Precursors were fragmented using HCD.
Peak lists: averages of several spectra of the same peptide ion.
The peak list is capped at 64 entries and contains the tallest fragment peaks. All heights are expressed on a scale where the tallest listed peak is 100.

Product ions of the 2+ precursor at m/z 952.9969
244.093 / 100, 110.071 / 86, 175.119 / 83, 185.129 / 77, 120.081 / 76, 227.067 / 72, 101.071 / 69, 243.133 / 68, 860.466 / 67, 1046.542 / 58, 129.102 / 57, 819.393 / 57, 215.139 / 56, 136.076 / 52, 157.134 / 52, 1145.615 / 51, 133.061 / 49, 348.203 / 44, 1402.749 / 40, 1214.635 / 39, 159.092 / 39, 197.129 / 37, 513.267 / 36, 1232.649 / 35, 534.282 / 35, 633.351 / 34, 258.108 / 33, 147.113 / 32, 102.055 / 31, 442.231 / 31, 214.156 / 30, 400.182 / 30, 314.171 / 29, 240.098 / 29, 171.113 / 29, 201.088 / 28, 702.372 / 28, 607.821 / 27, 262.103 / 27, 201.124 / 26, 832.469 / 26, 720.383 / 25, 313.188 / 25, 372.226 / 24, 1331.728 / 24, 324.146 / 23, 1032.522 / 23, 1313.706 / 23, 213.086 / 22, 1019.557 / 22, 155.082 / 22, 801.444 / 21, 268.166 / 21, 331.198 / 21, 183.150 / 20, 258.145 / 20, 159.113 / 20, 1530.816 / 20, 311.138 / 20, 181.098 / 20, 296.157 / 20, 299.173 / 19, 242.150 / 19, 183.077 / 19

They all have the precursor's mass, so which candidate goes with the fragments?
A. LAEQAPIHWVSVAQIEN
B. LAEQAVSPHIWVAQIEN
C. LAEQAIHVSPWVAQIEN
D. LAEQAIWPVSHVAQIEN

Pick A, LAEQAPIHWVSVAQIEN.

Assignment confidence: 0.99
Fragment matches: y2-H2O (244.093); imm(H) (110.071); b2 (185.129); imm(Q) (101.071); b8 (860.466); b9 (1046.542); a2 (157.134); b10 (1145.615); y1 (133.061); int(PIH) (348.203); b13 (1402.749); b11-H2O (1214.635); imm(W) (159.092); b5 (513.267); b11 (1232.649); int(PIHW) (534.282); int(PIHWV) (633.351); imm(E) (102.055); b4 (442.231); int(AEQA) (400.182); b3 (314.171); b11-H2O++ (607.821); y2 (262.103); a8 (832.469); int(PIHWVS) (720.383); int(AQI) (313.188); b12 (1331.728); b12-H2O (1313.706); int(SVA) (258.145); b14 (1530.816); b3-H2O (296.157); int(VAQ) (299.173)